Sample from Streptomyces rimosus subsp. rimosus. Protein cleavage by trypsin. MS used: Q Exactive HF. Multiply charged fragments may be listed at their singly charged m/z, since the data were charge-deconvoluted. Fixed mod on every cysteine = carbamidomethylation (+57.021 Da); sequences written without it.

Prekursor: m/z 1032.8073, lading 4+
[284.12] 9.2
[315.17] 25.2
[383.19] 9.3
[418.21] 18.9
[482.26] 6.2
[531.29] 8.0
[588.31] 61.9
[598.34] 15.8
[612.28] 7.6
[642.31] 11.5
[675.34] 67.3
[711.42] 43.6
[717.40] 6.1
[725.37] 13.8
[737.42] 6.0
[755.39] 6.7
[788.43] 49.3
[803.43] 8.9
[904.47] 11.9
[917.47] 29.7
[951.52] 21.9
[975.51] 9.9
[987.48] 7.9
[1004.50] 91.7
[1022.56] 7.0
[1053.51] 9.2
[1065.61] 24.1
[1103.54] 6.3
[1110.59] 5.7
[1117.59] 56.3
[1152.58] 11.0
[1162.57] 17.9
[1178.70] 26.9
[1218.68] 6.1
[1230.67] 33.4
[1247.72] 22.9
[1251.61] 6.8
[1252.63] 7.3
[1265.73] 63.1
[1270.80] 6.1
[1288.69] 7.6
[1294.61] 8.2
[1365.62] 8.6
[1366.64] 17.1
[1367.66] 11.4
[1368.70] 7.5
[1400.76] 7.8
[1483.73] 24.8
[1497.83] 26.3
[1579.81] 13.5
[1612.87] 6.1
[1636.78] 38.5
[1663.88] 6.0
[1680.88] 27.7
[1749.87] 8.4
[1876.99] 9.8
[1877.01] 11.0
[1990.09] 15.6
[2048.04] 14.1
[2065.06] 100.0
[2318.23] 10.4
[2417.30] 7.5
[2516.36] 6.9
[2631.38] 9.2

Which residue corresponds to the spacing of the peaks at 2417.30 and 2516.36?
The spacing comes out at 99.06. That corresponds to valine (V), residue mass 99.07.

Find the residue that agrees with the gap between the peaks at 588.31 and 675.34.
The distance between the peaks is 87.03, which fits the residue mass of serine (S), 87.03.

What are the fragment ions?
418.21 [y3]; 531.29 [y4]; 588.31 [y5]; 675.34 [y6]; 788.43 [y7]; 917.47 [y8]; 1004.50 [y9]; 1117.59 [y10]; 1230.67 [y11]; 1400.76 [y13]; 1497.83 [y14]; 1612.87 [y15]; 598.34 [b5]; 711.42 [b6]; 1065.61 [b10]; 1178.70 [b11]; 1265.73 [b12]; 1680.88 [b16]; 1876.99 [b18]; 1990.09 [b19]; 2318.23 [b23]; 2417.30 [b24]; 2516.36 [b25]; 2631.38 [b26]; 987.48 [y9-NH3]; 2065.06 [y20-NH3]; 1247.72 [b12-H2O]; 284.12 [DPA internal]; 383.19 [VDPA internal]; 482.26 [PVIGN(+0.98) internal]; 612.28 [PGCTPV internal]

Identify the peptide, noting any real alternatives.
YALHLLPSGILSPGCTPVIGN(+0.98)GVVVDPAVLLSELSGLNER [fairly high, 90%]

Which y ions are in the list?
y3, y4, y5, y6, y7, y8, y9, y10, y11, y13, y14 and y15.

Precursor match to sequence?
Calculation gives m/z 1032.8067, hence an error of +0.6 ppm.